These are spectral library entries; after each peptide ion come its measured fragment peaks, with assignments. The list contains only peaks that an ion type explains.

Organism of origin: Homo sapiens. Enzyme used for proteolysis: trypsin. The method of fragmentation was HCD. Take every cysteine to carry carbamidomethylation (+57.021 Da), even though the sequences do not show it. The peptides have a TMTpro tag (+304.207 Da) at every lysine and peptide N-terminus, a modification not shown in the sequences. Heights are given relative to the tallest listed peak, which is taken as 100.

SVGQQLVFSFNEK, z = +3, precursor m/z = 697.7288
120.080 <53> "immonium F"
186.087 <23> "int. GQ"
207.112 <14> "int. FS-CO"
235.107 <7> "int. FS"
305.215 <9> "intact tag"
338.701 <29> "y3-H2O++"
392.247 <17> "b1"
451.321 <38> "y1"
473.305 <6> "b2-H2O"
491.315 <58> "b2"
548.336 <36> "b3"
562.352 <7> "y2-H2O"
580.363 <23> "y2"
648.400 <7> "a4"
676.395 <60> "b4"
694.405 <38> "y3"
776.458 <9> "a5"
804.452 <100> "b5"
841.473 <15> "y4"
889.542 <5> "a6"
911.482 <5> "y5-NH3"
917.537 <37> "b6"
928.505 <19> "y5"
1016.605 <14> "b7"
1058.551 <6> "y6-NH3"
1075.573 <17> "y6"
Confidence: 0.99

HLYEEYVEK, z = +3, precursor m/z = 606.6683
110.071 <10> "immonium H"
136.075 <100> "immonium Y"
221.640 <19> "b1++"
259.092 <10> "int. EE"
265.118 <9> "int. YE-CO"
278.182 <24> "b2++"
293.113 <13> "int. YE"
305.215 <16> "intact tag"
359.714 <22> "b3++"
414.278 <13> "a1"
422.154 <11> "int. YEE"
424.235 <46> "b4++"
442.273 <97> "b1"
451.320 <60> "y1"
488.756 <49> "b5++"
527.361 <9> "a2"
555.356 <61> "b2"
562.352 <13> "y2-H2O"
580.361 <68> "y2"
679.430 <32> "y3"
718.419 <16> "b3"
842.493 <12> "y4"
847.462 <13> "b4"
976.503 <18> "b5"
Confidence: 0.99

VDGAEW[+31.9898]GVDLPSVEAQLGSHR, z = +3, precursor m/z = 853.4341
110.071 <97> "immonium H"
159.091 <26> "immonium W"
175.119 <73> "y1"
305.214 <44> "intact tag"
404.283 <45> "b1"
519.311 <32> "b2"
647.369 <68> "b4"
697.375 <21> "y6"
768.406 <28> "y7"
776.412 <88> "b5"
897.451 <39> "y8"
994.482 <22> "b6"
1051.494 <28> "b7"
1052.500 <37> "b7 iso1"
1083.553 <24> "y10"
1084.557 <26> "y10 iso1"
1180.602 <100> "y11"
1265.602 <36> "b9"
Confidence: 0.90